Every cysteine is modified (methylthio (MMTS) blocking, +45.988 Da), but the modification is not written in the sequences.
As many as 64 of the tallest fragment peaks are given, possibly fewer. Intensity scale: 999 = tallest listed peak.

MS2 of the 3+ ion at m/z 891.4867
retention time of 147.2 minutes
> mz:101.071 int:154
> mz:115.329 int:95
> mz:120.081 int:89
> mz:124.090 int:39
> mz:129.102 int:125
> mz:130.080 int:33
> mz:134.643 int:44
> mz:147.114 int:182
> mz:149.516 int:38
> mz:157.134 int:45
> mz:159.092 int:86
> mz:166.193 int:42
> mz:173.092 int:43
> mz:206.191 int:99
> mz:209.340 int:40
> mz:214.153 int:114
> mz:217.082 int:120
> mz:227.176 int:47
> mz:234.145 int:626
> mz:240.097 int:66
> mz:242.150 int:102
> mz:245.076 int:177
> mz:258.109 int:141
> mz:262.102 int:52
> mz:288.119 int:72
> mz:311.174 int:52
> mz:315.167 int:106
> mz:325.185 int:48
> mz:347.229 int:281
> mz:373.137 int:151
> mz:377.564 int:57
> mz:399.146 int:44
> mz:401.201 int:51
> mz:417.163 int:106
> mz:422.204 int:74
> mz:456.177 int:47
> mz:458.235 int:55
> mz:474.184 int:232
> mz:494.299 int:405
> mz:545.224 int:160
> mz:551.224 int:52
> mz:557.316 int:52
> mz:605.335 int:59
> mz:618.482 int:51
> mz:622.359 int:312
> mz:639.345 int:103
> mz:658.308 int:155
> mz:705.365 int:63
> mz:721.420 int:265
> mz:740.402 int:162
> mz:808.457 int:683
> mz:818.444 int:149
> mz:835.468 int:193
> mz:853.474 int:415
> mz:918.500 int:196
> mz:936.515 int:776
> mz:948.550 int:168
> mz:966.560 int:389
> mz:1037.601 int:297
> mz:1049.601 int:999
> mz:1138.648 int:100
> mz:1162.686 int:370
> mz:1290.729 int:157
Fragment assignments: a1+ 101.071 | immonium F 120.081 | y1-H2O+ 129.102 | y1+ 147.114 | internal AT 173.092 | internal QL-CO 214.153 | internal TD 217.082 | internal IL 227.176 | y2+ 234.145 | internal EQ-H2O 240.097 | internal QL 242.150 | internal DE 245.076 | internal EQ 258.109 | internal ATD 288.119 | internal PVN 311.174 | internal NSL 315.167 | b3+ 325.185 | y3+ 347.229 | internal DEQ 373.137 | internal LATD 401.201 | internal ATDE 417.163 | b4-NH3+ 422.204 | internal TDEQ 474.184 | y4+ 494.299 | y5-NH3+ 605.335 | y5+ 622.359 | b6+ 639.345 | y6+ 721.420 | b7+ 740.402 | y7+ 808.457 | y14++ 818.444 | b8-H2O+ 835.468 | b8+ 853.474 | y8-H2O+ 918.500 | y8+ 936.515 | b9-H2O+ 948.550 | b9+ 966.560 | b10+ 1037.601 | y9+ 1049.601 | b11+ 1138.648 | y10+ 1162.686 | y11+ 1290.729
Call: QPVNSLTILATDEQLLQSVQFLSK [0.99]
Molecular formula: C119H198N30O39
Calculated monoisotopic mass: 2671.4432 Da
Precursor mass error: -1.9 ppm
Matched intensity: 87%
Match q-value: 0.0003

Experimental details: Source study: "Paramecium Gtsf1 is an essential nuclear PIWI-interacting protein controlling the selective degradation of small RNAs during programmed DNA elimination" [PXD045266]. Species sampled: Paramecium triaurelia. Sample details: strain: 51; material: whole cells; time: about 1.5 h before onset of autogamy; extract: anti-FLAG immunoprecipitation. The proteins had been digested by trypsin. The measurements were made on LTQ Orbitrap Elite.